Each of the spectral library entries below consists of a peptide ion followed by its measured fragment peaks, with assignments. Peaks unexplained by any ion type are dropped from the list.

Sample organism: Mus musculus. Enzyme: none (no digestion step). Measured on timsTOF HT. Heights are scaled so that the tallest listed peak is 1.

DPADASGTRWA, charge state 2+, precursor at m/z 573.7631
  266.111; I=0.11 b3-H2O
  284.123; I=0.30 b3
  399.151; I=0.70 b4
  436.201; I=0.09 b9++
  467.717; I=0.06 y9++
  470.185; I=0.21 b5
  507.254; I=0.06 y10-H2O++
  516.253; I=0.20 y10++
  529.237; I=0.15 b10++
  533.291; I=0.08 y4
  557.226; I=0.24 b6
  564.760; I=0.29 parent-H2O++
  590.304; I=0.44 y5
  677.341; I=0.88 y6
  748.376; I=1.00 y7
  863.405; I=0.76 y8
  934.436; I=0.30 y9
Conf.: 0.99